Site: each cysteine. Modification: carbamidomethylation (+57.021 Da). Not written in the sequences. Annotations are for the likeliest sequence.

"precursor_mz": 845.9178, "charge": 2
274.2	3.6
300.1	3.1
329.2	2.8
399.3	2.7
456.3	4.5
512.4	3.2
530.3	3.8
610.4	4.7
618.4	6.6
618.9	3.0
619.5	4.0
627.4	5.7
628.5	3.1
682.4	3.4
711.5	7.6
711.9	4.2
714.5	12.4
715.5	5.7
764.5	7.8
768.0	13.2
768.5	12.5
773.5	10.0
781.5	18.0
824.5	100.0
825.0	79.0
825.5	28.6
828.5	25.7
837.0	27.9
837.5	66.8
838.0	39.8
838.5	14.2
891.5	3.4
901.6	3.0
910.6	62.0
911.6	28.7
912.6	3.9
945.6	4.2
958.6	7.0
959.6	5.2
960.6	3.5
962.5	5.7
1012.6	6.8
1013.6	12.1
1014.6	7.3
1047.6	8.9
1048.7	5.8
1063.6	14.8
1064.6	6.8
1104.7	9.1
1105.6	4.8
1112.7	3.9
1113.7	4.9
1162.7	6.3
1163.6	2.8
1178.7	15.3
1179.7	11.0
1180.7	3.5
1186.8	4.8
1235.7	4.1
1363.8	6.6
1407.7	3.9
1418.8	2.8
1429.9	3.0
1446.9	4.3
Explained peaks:
y(8) 910.6
y(8) isotope 911.6
precursor-H2O++ 837.0
b(7) 781.5
y(14)++ 768.0
y(6) 714.5
y(10) 1104.7
y(9) 1047.6
y(13)++ 711.5
b(10) 1064.6
y(11)++ 618.4
y(9) isotope 1048.7
y(5) 627.4
y(6) isotope 715.5
y(10) isotope 1105.6
y(5)-NH3 610.4
b(4) 456.3
y(11) 1235.7
y(2) 274.2
y(5) isotope 628.5
Top candidate: [+43.0058]-LLGEMGHPVSHSEVR (85%)
Monoisotopic mass: 1689.8257 Da
Precursor error: -2.7 ppm
Intensity explained: 30%
Bond coverage: 9 of 14

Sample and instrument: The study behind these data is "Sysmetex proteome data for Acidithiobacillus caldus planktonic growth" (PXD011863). The sample was prepared from Acidithiobacillus caldus. Peptides were generated by digestion with trypsin. Spectra were acquired on LTQ Orbitrap Elite. Fragment tolerance: 0.5 m/z.